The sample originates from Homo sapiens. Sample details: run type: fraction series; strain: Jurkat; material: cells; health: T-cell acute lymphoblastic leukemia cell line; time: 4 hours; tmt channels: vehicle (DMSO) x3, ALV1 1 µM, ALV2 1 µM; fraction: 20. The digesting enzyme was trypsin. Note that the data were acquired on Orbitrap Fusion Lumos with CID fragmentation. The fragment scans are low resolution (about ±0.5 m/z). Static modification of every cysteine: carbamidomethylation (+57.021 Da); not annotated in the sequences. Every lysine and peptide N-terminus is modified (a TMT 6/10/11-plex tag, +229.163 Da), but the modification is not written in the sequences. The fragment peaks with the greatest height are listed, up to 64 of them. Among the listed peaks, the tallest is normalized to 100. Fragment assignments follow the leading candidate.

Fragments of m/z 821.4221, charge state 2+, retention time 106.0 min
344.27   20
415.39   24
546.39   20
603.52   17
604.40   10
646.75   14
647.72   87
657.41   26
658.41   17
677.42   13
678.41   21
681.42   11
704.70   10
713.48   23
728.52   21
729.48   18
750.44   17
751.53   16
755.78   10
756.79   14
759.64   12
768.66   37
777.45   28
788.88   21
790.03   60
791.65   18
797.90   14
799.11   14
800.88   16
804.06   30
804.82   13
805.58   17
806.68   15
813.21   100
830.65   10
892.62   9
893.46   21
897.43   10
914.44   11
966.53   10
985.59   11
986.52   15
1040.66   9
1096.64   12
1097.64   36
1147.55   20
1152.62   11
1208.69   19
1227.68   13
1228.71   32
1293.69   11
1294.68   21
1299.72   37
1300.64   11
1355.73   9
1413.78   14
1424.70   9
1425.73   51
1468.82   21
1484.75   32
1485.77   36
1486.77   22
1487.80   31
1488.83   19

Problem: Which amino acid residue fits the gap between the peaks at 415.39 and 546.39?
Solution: The gap equals 131.00 and corresponds to methionine (M), which has a residue mass of 131.04.

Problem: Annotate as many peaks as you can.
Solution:
y6: 677.42
y7 +Q: 805.58
y8 +S: 892.62
y10 +GF: 1096.64
y11 +M: 1227.68
b1 +N: 344.27
b2 +A: 415.39
b3 +M: 546.39
b4 +G: 603.52
b5 +F: 750.44

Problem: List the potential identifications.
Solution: NAMGFSQGGQFLR
Match probability: 99%
Other possibilities: none

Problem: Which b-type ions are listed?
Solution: b1, b2, b3, b4 and b5.

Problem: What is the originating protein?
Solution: Palmitoyl-protein thioesterase 1 (PPT1, P50897), residues 110 to 122.

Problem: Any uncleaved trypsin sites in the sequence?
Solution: Zero missed sites.

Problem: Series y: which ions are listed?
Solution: y6, y7, y8, y10 and y11.